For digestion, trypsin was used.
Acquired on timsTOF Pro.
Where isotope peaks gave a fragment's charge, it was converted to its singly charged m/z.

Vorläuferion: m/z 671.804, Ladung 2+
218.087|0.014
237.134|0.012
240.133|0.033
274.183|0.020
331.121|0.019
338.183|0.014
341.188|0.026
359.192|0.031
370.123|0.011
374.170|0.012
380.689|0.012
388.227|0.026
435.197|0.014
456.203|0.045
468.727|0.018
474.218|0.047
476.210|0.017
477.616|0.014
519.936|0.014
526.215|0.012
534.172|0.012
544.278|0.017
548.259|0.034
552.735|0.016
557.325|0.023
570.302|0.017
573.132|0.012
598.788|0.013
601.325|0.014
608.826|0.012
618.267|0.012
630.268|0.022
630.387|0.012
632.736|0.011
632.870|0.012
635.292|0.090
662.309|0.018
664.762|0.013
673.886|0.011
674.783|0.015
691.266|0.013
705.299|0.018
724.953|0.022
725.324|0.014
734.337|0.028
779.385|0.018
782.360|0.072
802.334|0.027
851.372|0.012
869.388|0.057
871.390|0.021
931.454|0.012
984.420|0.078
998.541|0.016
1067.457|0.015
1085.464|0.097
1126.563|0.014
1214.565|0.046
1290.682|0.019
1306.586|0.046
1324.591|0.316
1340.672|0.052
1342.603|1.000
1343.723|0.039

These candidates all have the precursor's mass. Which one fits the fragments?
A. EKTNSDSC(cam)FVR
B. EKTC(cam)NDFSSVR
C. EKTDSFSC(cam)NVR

It's C: EKTDSFSC(cam)NVR. Compare the matched b and y ions: 4 for A, 4 for B and 11 for C.

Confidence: firm, 99%
Peak identities:
240.13  b2-H2O
274.18  y2
359.19  b3
388.23  y3
435.20  y7++
456.20  b4-H2O
474.22  b4
526.22  b9-H2O++
548.26  y4
618.27  y5-NH3
635.29  y5
782.36  y6
851.37  y7-H2O
869.39  y7
984.42  y8
1067.46  y9-H2O
1085.46  y9
1342.60  prec